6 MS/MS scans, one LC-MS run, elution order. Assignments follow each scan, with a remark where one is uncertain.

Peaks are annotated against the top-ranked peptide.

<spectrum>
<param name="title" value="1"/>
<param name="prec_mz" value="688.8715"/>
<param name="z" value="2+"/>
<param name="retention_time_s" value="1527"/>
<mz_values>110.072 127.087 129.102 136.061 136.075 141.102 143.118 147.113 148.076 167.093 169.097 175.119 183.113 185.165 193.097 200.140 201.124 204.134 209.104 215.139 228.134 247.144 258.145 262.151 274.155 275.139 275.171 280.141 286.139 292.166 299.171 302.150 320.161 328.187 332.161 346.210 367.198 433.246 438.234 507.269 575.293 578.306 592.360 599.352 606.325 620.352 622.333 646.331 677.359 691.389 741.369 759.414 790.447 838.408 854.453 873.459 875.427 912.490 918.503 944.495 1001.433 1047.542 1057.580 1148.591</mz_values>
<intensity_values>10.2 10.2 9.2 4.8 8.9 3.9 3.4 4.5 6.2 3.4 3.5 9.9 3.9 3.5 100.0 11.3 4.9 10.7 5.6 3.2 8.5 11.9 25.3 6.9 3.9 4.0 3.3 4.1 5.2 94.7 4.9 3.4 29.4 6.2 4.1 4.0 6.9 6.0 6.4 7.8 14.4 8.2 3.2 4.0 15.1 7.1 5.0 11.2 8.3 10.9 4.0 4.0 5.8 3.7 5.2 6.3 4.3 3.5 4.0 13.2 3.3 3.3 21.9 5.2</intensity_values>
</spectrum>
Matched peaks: y(1) +K (147.113) | y(2) +G (204.134) | y(3) +Y (367.198) | y(4) +A (438.234) | y(5) +H (575.293) | y(6) +A (646.331) | y(7) +I (759.414) | y(8) +N (873.459) | y(9) +A (944.495) | y(10) +I (1057.580) | b(2) +(+57.02)-YV (320.161) | b(3) +I (433.246) | y(1)-H2O (129.102) | b(2)-H2O (302.150) | b(10)-H2O++ (578.306) | a(1) (193.097) | a(2) (292.166) | int. NI-CO (200.140) | int. AH (209.104) | int. NI (228.134) | int. AHA (280.141) | int. IAN (299.171) | immonium H (110.072) | immonium Y (136.075)
Top hit: (+57.02)-YVIANIAHAYGK 70%; alternatively something unlisted 30%

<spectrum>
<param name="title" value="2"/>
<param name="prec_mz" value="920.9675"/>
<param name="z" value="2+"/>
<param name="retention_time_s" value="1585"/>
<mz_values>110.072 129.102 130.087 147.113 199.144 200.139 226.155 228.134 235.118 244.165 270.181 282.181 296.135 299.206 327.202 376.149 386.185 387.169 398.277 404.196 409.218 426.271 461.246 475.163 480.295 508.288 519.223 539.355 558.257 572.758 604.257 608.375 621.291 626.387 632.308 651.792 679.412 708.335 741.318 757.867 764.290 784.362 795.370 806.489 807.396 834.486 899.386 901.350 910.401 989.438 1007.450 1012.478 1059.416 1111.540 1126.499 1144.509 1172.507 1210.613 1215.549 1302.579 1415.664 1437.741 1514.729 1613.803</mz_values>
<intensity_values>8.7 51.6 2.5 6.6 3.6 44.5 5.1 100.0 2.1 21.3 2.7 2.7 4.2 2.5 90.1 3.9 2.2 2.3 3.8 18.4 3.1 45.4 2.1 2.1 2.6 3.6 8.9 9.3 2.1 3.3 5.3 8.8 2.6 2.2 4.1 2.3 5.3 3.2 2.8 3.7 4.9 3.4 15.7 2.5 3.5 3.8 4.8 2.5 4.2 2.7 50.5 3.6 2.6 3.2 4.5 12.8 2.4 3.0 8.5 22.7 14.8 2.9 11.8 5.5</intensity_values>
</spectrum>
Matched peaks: y(1) +K (147.113) | y(2) +P (244.165) | y(3) +C(+57.02) (404.196) | y(4) +D (519.223) | y(5) +I (632.308) | y(6) +Y (795.370) | y(7) +D (910.401) | y(8) +P (1007.450) | y(9) +H (1144.509) | y(9)++ (572.758) | y(10) +A (1215.549) | y(11) +S (1302.579) | y(11)++ (651.792) | y(12) +I (1415.664) | y(12)++ (708.335) | y(13) +V (1514.729) | y(13)++ (757.867) | y(14) +V (1613.803) | y(14)++ (807.396) | b(2) +(+57.02)-VA (228.134) | b(3) +V (327.202) | b(4) +V (426.271) | b(5) +I (539.355) | b(6) +S (626.387) | b(8) +AH (834.486) | b(13) (1437.741) | y(1)-NH3 (130.087) | y(2)-H2O (226.155) | y(3)-H2O (386.185) | y(3)-NH3 (387.169) | y(8)-H2O (989.438) | y(9)-H2O (1126.499) | b(6)-H2O (608.375) | b(7)-H2O (679.412) | a(1) (129.102) | a(2) (200.139) | a(3) (299.206) | a(4) (398.277) | a(8) (806.489) | int. VV (199.144) | int. HP (235.118) | int. AVV (270.181) | int. SAH (296.135) | int. PDY (376.149) | int. ISAH (409.218) | int. PDYID (604.257) | int. PDYIDC(+57.02) (764.290) | immonium H (110.072)
Top hit: (+57.02)-VAVVISAHPDYIDC(+57.02)PK 75%; alternatively something unlisted 25%

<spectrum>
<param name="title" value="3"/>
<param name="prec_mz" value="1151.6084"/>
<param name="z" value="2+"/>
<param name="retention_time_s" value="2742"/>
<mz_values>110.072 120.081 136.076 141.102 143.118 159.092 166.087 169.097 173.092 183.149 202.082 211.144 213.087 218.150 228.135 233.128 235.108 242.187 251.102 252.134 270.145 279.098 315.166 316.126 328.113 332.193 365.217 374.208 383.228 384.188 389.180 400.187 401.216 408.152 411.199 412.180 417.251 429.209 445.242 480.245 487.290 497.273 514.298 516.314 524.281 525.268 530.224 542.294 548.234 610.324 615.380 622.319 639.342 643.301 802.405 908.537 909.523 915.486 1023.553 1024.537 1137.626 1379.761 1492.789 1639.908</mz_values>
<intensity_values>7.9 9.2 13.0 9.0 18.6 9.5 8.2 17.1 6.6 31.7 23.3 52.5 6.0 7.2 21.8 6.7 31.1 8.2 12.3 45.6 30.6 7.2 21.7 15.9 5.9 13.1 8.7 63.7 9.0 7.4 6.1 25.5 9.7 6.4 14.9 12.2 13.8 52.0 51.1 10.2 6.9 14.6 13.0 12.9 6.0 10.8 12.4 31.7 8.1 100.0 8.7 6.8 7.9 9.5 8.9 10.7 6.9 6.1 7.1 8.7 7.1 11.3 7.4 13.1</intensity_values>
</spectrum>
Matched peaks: y(2) +AK (218.150) | y(3) +N (332.193) | y(5) +AI (516.314) | y(6) +V (615.380) | y(9) +GHV (908.537) | y(10) +D (1023.553) | b(2) +DY (279.098) | b(5) +PAT (548.234) | y(3)-NH3 (315.166) | b(5)-H2O (530.224) | b(6)-H2O (643.301) | a(2) (251.102) | immonium H (110.072) | immonium F (120.081) | immonium Y (136.076)
Top hit: DYPATIFLNQLDGHVVAINAK via the M+3 peak 30%; alternatively DYPATIFLNQLDGHVVALNAK via the M+3 peak 30%; alternatively DYPATIFLN(+0.98)QLDGHVVAINAK via the M+2 peak 20%; alternatively DYPATIFLNQ(+0.98)LDGHVVAINAK via the M+2 peak 5%

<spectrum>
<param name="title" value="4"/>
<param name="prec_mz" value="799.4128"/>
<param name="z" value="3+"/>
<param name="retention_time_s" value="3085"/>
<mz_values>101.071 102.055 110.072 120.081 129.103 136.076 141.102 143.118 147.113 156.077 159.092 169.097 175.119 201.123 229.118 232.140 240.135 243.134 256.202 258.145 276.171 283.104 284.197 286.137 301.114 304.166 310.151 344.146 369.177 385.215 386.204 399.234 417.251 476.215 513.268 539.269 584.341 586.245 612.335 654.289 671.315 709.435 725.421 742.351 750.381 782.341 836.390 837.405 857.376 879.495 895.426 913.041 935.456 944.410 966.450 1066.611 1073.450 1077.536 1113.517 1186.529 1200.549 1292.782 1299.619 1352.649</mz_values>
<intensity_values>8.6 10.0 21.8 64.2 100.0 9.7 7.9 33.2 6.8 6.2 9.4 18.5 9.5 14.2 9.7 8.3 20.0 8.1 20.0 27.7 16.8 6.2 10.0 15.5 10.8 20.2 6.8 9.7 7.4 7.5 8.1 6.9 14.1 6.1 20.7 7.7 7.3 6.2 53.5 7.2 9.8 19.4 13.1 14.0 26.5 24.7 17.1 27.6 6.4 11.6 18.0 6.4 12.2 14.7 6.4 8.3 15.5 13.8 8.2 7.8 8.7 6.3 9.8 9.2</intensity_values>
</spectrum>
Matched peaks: y(1) +K (147.113) | y(6) (750.381) | y(7) +S (837.405) | y(8) +E (966.450) | y(9) +F (1113.517) | y(12) +PAA (1352.649) | b(2) +(+57.02)-LI (284.197) | b(4) +DN (513.268) | b(5) +V (612.335) | b(6) +L (725.421) | y(1)-H2O (129.103) | y(2)-NH3 (258.145) | y(3)-NH3 (386.204) | b(8)-H2O (879.495) | a(1) (143.118) | a(2) (256.202) | a(5) (584.341) | int. PAA (240.135) | int. PSYQ (476.215) | immonium Q (101.071) | immonium E (102.055) | immonium F (120.081) | immonium Y (136.076)
Top hit: (+57.02)-LIDNVLATFPAAFESPSYQQK 75%; alternatively something unlisted 25%

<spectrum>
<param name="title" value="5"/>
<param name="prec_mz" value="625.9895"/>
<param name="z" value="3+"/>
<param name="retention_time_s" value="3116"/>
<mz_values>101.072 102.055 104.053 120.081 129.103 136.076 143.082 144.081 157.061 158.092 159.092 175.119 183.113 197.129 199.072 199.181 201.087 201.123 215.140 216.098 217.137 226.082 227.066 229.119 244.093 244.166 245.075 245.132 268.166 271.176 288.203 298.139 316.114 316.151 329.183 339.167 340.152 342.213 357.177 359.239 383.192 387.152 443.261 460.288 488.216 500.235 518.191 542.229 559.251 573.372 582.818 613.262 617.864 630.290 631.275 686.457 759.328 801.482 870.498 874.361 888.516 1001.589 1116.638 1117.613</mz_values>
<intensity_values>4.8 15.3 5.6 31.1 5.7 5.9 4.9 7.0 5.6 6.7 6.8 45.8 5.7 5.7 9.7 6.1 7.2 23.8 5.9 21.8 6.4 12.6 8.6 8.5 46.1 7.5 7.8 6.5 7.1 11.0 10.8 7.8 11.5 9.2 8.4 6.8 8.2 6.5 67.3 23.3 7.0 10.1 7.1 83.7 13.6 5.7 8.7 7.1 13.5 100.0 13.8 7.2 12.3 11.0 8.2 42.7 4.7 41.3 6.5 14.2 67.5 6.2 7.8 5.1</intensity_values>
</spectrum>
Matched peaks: y(1) +R (175.119) | y(2) +I (288.203) | y(3) +A (359.239) | y(4) +T (460.288) | y(5) +I (573.372) | y(6) +I (686.457) | y(7) +D (801.482) | y(8) +S (888.516) | y(9) +I (1001.589) | b(2) +NE (244.093) | b(3) +L (357.177) | b(4) +M (488.216) | b(5) +A (559.251) | b(6) +A (630.290) | b(7) +E (759.328) | b(8) +D (874.361) | y(1)-NH3 (158.092) | y(2)-NH3 (271.176) | y(3)-NH3 (342.213) | y(4)-NH3 (443.261) | y(8)-H2O (870.498) | b(2)-H2O (226.082) | b(2)-NH3 (227.066) | b(3)-H2O (339.167) | b(3)-NH3 (340.152) | b(5)-NH3 (542.229) | b(6)-NH3 (613.262) | a(2) (216.098) | a(3) (329.183) | int. AA (143.082) | int. IS-H2O (183.113) | int. IT-H2O (197.129) | int. AE (201.087) | int. IS (201.123) | int. IT (215.140) | int. LM-CO (217.137) | int. DI (229.119) | int. ED (245.075) | int. LM (245.132) | int. DIS-H2O (298.139) | int. AED (316.114) | int. DIS (316.151) | int. AAED (387.152) | immonium E (102.055) | immonium M (104.053)
Top hit: NELMAAEDISDIITAIR via the M+1 peak 99%
Monoisotopic mass: 1873.9455 Da; Intensity explained: 84%; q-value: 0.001; Protein match: Protein translocase subunit SecA (secA, A0A177NKW1); Protein positions: 667-683

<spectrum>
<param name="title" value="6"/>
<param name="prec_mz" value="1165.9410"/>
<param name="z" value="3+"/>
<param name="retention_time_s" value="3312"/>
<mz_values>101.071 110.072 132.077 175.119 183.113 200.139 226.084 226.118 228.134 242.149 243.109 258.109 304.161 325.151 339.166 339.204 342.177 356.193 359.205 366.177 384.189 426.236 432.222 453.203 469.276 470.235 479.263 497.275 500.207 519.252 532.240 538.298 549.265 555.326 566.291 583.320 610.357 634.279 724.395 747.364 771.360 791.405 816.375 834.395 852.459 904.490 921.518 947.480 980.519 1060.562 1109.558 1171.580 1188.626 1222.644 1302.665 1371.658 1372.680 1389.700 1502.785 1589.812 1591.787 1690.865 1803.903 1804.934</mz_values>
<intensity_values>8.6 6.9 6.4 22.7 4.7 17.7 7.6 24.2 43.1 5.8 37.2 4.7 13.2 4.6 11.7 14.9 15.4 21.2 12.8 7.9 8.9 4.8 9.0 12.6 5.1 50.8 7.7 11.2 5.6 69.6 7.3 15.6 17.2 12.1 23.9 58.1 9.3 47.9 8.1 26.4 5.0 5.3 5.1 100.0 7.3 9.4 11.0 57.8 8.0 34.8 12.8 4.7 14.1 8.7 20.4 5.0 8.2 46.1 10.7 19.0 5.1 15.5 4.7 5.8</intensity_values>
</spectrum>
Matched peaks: y(1) +R (175.119) | y(2) +E (304.161) | y(3) +Q (432.222) | y(4) +S (519.252) | y(5) +D (634.279) | y(6) +L (747.364) | y(7) +S (834.395) | y(8) +L (947.480) | y(9) +L (1060.562) | y(10) +Q (1188.626) | y(11) +N (1302.665) | y(12) +S (1389.700) | y(13) +L (1502.785) | y(14) +S (1589.812) | y(15) +T (1690.865) | b(2) +NL (228.134) | b(3) +N (342.177) | b(4) +Q (470.235) | b(5) +L (583.320) | b(8) +PQI (921.518) | y(12)-NH3 (1372.680) | b(3)-NH3 (325.151) | b(5)-NH3 (566.291) | b(7)-NH3 (791.405) | b(8)-NH3 (904.490) | a(2) (200.139) | a(5) (555.326) | int. PQ (226.118) | int. QL (242.149) | int. NQ (243.109) | int. QE (258.109) | int. QLP (339.204) | int. LNQ (356.193) | int. PQIS (426.236) | int. LNQL (469.276) | int. PQISA (497.275) | int. NQQE (500.207) | int. PQISAL (610.357) | immonium Q (101.071)
Top hit: NLNQLPQISALNQQELTSLSNQLLSLDSQER via the M+1 peak 95%
Monoisotopic mass: 3493.8013 Da; Intensity explained: 82%; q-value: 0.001

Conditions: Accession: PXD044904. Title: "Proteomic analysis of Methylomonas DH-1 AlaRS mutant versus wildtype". The biological source of the sample is Methylomonas sp. The sample: strain: DH-1; material: cells; medium: nitrate mineral salts medium with 20% methane. Protease for the digest: trypsin. Peptides were fragmented with HCD and the spectra were recorded on Q Exactive Plus.